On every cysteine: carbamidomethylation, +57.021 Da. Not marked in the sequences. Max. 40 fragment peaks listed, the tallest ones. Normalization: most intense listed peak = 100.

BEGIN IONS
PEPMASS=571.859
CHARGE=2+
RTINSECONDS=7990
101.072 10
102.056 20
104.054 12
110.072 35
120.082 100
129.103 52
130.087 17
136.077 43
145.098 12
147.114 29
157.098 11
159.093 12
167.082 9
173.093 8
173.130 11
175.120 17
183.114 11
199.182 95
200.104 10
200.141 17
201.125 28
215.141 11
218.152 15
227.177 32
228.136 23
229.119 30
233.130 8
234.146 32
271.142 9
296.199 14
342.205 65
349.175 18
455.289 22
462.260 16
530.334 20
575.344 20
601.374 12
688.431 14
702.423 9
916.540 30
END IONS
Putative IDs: {"LIDLLLLDSK": 0.99}
Elemental formula: C53H95N11O16
Intensity explained: 52%
Cleavages seen: 8 of 9
Protein: Bem2p (BEM2, Q5AGW7)
Neutral mass: 1141.703 Da
Ion assignments:
129.103,y1-H2O+
130.087,y1-NH3+
147.114,y1+
199.182,a2+
201.125,int. ID-CO
227.177,b2+
229.119,int. ID
234.146,y2+
342.205,b3+
349.175,y3+
455.289,b4+
462.260,y4+
575.344,y5+
688.431,y6+
916.540,y8+

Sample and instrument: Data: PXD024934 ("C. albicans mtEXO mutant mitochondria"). The sample comes from Candida albicans. Sample conditions: material: isolated mitochondria; extract: FASP trypsin digest. Enzymatic digestion was performed using trypsin. MS2 spectra: HCD, acquired on LTQ Orbitrap Elite.